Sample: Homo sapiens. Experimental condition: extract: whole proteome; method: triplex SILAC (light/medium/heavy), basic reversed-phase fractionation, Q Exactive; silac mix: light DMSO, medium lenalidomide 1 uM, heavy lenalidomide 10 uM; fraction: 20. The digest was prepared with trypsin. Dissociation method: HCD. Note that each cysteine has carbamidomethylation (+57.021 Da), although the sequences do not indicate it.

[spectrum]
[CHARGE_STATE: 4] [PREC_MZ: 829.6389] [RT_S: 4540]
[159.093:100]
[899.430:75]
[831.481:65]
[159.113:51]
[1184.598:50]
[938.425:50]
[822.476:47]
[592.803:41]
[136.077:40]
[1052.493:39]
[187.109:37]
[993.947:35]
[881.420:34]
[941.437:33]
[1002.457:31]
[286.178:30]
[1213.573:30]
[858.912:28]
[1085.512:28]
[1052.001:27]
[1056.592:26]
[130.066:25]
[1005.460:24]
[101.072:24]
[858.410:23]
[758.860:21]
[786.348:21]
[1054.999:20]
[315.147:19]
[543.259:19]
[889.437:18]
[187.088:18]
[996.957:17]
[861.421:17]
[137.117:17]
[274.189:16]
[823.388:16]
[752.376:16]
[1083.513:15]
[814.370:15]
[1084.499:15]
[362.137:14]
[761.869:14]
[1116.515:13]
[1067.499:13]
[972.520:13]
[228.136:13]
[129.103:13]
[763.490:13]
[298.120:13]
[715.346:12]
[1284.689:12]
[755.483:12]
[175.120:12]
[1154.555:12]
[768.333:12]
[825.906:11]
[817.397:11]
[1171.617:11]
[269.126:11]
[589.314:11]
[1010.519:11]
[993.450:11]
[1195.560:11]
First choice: GPGGPGSFELWQVQCAQSFQAGHHYWEVR, secure, 98%
Molecular formula: C150H207N43O42S
Intensity explained: 48%
Source protein: E3 ubiquitin-protein ligase TRIM65 (TRIM65, Q6PJ69)
Taxon: Homo sapiens
Measured neutral mass: 3314.526 Da
Residues the ladder does not order: G1-G4, P5-E9, A16-Q17, F19-Q20, G22-H23, W26-E27
Fragment assignments: 159.093: W immonium, 899.430: b10, 938.425: y15²⁺, 136.077: Y immonium, 993.947: y16-NH3²⁺, 881.420: b10-H2O, 1002.457: y16²⁺, 1213.573: b12, 858.912: y14²⁺ iso1, 1085.512: b11, 101.072: Q immonium, 858.410: y14²⁺, 758.860: y12²⁺, 786.348: b9, 315.147: int(WQ), 889.437: y6, 274.189: y2, 752.376: y5, 1083.513: y8, 1067.499: b11-H2O, 228.136: int(QV), 715.346: y11²⁺, 175.120: y1, 1154.555: y9, 768.333: b9-H2O, 269.126: b4, 589.314: y4, 993.450: y16-H2O²⁺, 1195.560: b12-H2O